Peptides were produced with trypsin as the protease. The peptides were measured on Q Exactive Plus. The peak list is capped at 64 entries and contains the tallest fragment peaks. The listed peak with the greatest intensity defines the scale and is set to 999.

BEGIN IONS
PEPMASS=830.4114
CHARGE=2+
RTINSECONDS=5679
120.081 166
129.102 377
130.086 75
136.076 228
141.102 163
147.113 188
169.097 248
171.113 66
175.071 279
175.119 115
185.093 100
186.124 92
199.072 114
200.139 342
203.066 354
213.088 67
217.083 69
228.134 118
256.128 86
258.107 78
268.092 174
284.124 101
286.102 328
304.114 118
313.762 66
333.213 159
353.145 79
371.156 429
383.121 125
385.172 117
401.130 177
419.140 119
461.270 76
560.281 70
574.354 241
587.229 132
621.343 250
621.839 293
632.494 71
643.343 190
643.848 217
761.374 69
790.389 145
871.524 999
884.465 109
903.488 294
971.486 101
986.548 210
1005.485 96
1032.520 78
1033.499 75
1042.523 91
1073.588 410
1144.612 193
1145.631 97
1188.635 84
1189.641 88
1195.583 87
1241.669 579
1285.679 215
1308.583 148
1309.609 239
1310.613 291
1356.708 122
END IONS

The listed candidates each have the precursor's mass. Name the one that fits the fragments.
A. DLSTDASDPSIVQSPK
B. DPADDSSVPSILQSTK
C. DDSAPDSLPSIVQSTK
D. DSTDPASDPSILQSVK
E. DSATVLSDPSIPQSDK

D: DSTDPASDPSILQSVK. How many b and y ions does each candidate match? 1 for A, 3 for B, 1 for C, 15 for D and 4 for E.

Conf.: 99%
Fragment ions: 129.102 [y1-18], 130.086 [y1-17], 141.102 [int. PA-28], 147.113 [y1], 169.097 [int. PA], 175.071 [a2], 185.093 [int. PS], 199.072 [int. TD-18], 203.066 [b2], 213.088 [int. DP], 217.083 [int. TD], 256.128 [int. PAS], 284.124 [int. DPA], 286.102 [b3-18], 304.114 [b3], 333.213 [y3], 371.156 [int. DPAS], 385.172 [int. TDPA], 401.130 [b4-18], 419.140 [b4], 461.270 [y4], 574.354 [y5], 587.229 [b6], 621.343 [y12^2], 621.839 [y12^2 isotope], 871.524 [y8], 986.548 [y9], 1073.588 [y10], 1144.612 [y11], 1241.669 [y12], 1356.708 [y13]